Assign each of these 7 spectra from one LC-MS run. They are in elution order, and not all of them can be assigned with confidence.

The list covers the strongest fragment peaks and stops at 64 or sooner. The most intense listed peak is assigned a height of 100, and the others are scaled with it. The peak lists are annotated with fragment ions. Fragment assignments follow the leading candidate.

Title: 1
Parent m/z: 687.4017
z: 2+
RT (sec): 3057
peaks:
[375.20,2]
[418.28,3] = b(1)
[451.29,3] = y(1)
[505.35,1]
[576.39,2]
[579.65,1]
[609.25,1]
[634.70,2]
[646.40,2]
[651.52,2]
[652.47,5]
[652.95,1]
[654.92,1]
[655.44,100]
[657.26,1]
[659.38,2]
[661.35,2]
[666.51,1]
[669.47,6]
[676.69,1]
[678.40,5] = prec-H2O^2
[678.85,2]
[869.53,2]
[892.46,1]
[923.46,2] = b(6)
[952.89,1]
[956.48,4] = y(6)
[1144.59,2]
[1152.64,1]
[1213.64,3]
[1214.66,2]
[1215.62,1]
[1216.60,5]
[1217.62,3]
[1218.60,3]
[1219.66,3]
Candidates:
#1 [TMTpro]-LSAM[Oxidation]AEK[TMTpro] (prob. 0.90)
Calculated mass: 1372.7881 Da; Bonds covered: 2 of 6

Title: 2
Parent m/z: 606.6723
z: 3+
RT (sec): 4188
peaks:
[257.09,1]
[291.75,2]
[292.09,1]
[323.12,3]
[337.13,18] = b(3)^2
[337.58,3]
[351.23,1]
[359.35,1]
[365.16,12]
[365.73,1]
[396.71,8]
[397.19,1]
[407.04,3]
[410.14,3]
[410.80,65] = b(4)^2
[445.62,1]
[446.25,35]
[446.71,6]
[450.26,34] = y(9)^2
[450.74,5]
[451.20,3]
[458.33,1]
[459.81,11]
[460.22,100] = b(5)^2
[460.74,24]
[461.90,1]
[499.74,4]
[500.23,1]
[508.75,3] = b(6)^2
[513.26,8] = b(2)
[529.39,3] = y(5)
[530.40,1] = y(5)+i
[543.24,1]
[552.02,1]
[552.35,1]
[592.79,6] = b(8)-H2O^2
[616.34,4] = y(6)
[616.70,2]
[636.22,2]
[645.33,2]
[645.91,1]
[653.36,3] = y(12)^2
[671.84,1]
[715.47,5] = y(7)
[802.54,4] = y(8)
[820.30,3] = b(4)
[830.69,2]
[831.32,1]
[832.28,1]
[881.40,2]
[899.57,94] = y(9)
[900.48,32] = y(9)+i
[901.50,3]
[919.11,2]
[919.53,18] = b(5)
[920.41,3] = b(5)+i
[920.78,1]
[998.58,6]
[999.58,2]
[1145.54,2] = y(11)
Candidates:
#1 [TMTpro]-AHC[Carbamidomethyl]FVPSVSAVALR (prob. 0.99)
Calculated mass: 1816.9943 Da; Bonds covered: 8 of 13

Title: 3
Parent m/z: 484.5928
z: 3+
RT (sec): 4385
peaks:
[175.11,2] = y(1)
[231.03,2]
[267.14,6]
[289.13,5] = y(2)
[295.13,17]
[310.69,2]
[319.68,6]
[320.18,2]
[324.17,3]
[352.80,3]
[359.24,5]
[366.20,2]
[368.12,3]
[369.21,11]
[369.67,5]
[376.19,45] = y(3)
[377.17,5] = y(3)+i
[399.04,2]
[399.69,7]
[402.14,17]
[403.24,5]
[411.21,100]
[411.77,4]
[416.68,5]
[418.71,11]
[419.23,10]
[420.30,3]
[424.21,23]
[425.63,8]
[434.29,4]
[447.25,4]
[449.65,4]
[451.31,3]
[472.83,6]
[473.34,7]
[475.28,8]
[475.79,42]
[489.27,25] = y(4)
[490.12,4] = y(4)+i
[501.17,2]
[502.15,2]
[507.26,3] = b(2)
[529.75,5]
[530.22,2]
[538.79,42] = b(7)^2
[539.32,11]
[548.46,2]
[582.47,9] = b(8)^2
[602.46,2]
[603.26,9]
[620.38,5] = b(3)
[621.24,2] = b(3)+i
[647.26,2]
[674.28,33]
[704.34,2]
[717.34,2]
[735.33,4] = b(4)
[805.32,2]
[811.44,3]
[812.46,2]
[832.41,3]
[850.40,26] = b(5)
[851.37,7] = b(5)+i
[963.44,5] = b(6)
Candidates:
#1 [TMTpro]-SDLDDLLSNR (prob. 0.99)
Calculated mass: 1450.7588 Da; Bonds covered: 8 of 9

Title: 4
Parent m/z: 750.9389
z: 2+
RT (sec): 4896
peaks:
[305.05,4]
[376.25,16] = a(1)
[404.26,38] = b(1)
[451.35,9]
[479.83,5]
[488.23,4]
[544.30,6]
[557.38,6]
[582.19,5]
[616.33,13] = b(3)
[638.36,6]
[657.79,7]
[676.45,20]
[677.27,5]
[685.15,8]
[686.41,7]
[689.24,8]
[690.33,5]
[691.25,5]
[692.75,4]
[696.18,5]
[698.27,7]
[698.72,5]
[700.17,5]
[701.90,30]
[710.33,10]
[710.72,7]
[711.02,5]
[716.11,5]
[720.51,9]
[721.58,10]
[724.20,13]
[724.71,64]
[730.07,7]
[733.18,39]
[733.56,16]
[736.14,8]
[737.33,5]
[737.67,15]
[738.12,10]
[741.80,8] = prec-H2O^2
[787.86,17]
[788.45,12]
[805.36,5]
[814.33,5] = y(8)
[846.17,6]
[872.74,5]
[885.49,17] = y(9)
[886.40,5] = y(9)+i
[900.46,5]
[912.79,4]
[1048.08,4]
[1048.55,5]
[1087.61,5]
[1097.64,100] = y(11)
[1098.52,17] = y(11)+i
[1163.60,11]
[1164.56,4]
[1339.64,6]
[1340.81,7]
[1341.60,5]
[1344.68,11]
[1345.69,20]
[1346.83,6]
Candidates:
#1 [TMTpro]-VPDAAEAAALLR (prob. 0.90)
Calculated mass: 1499.8632 Da; Bonds covered: 3 of 11

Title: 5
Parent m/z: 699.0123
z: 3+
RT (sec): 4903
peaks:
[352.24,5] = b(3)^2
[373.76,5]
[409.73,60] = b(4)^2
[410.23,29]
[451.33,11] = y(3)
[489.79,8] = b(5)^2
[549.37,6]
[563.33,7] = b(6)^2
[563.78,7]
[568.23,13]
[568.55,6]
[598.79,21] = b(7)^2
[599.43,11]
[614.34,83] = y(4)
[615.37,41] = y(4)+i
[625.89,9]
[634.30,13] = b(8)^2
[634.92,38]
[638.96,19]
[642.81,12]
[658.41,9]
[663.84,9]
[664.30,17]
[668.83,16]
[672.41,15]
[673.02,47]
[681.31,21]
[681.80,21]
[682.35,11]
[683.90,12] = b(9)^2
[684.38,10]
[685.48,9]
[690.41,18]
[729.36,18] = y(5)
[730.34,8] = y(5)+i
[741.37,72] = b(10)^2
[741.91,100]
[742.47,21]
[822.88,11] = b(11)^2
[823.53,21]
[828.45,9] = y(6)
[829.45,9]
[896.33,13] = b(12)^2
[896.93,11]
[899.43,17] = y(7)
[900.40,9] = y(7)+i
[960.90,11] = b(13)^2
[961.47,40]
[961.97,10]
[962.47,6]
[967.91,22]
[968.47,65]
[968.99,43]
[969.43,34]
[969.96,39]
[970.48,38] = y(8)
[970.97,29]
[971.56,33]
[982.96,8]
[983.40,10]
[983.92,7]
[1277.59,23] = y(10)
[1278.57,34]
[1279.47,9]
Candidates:
#1 [TMTpro]-RLEDC[Carbamidomethyl]FAAVDYFER (prob. 0.99)
Calculated mass: 2094.0165 Da; Bonds covered: 11 of 13

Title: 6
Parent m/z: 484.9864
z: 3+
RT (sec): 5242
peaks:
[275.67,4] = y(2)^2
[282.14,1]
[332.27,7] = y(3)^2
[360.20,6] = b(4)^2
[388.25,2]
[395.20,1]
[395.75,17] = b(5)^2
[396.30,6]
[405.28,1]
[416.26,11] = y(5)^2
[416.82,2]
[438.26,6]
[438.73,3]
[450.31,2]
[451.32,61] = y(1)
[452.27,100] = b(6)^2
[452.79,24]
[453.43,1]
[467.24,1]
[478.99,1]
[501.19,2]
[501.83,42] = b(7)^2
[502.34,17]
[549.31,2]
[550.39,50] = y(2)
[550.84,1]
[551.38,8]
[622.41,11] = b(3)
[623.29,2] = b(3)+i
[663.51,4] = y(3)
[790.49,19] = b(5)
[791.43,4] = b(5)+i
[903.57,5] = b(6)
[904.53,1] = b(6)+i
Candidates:
#1 [TMTpro]-GFLPALVK[TMTpro] (prob. 0.50)
#2 [TMTpro]-GFLPAIVK[TMTpro] (prob. 0.50)
Mass alone cannot separate the I and L versions.

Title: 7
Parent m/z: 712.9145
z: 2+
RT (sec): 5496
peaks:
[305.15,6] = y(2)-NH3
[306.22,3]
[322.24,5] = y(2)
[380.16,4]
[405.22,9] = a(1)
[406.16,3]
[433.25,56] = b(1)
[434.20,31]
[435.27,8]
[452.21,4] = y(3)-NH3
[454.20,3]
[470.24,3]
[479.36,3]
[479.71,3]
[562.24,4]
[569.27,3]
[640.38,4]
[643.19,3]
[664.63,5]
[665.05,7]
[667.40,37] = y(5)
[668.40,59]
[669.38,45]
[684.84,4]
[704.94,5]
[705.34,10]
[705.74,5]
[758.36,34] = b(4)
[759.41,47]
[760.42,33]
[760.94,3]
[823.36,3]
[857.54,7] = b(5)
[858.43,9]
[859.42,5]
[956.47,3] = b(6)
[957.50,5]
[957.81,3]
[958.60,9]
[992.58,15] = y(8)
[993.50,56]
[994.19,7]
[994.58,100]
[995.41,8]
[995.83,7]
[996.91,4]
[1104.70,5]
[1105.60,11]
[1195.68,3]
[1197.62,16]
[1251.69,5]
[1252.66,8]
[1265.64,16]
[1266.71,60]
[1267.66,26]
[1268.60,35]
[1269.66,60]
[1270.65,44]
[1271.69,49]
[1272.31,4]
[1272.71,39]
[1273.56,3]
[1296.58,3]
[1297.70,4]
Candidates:
#1 [TMTpro]-QPLDVVFFR (prob. 0.90)
Calculated mass: 1423.8148 Da; Bonds covered: 5 of 8

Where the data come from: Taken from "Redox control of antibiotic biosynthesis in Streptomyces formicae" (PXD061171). Sampled organism(s): Streptomyces formicae. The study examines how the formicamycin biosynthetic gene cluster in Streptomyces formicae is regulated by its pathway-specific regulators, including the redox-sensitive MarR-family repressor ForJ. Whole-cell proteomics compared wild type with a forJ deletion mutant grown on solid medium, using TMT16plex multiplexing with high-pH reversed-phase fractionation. Recorded for this sample: material: whole-cell biomass; medium: SFM agar; time: 5 days growth. Peptides were generated by digestion with trypsin. Measured on Orbitrap Eclipse (CID). Low-resolution MS/MS; allow 0.5 m/z on fragment masses.